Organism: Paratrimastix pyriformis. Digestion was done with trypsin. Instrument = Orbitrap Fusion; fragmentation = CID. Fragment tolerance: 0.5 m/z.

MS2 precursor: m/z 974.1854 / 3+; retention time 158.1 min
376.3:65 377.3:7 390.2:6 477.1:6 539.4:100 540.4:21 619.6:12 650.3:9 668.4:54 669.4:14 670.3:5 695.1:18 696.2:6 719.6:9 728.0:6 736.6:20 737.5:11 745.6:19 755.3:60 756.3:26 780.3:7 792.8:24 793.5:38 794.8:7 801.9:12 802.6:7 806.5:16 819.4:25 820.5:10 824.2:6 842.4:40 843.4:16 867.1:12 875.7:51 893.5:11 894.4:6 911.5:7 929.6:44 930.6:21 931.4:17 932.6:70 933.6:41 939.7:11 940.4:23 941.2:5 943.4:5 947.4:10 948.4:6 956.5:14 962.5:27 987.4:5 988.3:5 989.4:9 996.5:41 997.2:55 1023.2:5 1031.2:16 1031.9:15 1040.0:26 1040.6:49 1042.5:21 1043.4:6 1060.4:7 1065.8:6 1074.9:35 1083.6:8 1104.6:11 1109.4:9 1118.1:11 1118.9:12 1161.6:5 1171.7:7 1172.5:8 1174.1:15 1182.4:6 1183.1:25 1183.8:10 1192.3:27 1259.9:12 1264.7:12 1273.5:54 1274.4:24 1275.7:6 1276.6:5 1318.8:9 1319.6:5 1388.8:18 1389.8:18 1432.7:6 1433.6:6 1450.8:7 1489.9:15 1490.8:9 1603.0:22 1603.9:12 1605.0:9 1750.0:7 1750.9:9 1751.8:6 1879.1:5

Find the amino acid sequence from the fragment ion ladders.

Taking the precursor at m/z 974.1854 with its charge of 3+, we get a neutral mass of 2919.534 Da.

The y-ion series, read from the C-terminus, with a start of 19.018 (water plus a proton):
y1 376.3: +357.3 = K(+229.16)
y2 539.4: +163.1 = Y
y3 668.4: +129.0 = E
y4 755.3: +86.9 = S
y5 842.4: +87.1 = S
y6 929.6: +87.2 = S
y7 1042.5: +112.9 = L/I
y8 1171.7: +129.2 = E
y9 1318.8: +147.1 = F
End of the y ladder to MH+: 1601.7 = a gap, left open

b series (read from the N-terminus; start 1.007, a proton):
b ion 819.4: +818.4 = a gap, left open
b ion 932.6: +113.2 = L/I
b ion 989.4: +56.8 = G
b ion 1104.6: +115.2 = D
b ion 1161.6: +57.0 = G
b ion 1275.7: +114.1 = N
b ion 1388.8: +113.1 = L/I
b ion 1489.9: +101.1 = T
b ion 1603.0: +113.1 = L/I
b ion 1750.0: +147.0 = F
b ion 1879.1: +129.1 = E

From these steps alone: <gap 818.4>LGDGNLTLFELSSSEYK(+229.16). Leu and Ile weigh the same, so both are written L.

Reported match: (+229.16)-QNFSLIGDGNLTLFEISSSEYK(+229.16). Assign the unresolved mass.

(+229.16)-QNFSL weighs 818.449, for the gap of 818.4.
Whole peptide: calculated 2919.527 Da, measured 2919.534.

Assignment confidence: secure
Fragment annotation:
y2 539.4
b6 932.6
y1 376.3
y4 755.3
y3 668.4
b21++ 1273.5
b14++ 875.7
y6 929.6
b6 iso1 933.6
b16++ 996.5
y5 842.4
b18-H2O++ 1074.9
b17++ 1040.0
y4 iso1 756.3
b5 819.4
b15++ 940.4
b13 1603.0
y2 iso1 540.4
y7 1042.5
y6 iso1 930.6
b12-H2O++ 736.6
b12++ 745.6
b11++ 695.1
b11 1388.8
b11 iso1 1389.8
y5 iso1 843.4
b17-H2O++ 1031.2
b12 1489.9
y3 iso1 669.4
b13++ 801.9
b13 iso1 1603.9
b8 1104.6
b19-H2O++ 1118.1
b5 iso1 820.5
y9 1318.8
y3-H2O 650.3
b14 iso1 1750.9
b12 iso1 1490.8
b7 989.4
b18++ 1083.6
b14 1750.0
y6-H2O 911.5
y8 1171.7
y1 iso1 377.3
y7 iso1 1043.4
b10 1275.7
y9 iso1 1319.6
b9 1161.6
b10 iso1 1276.6
b15 1879.1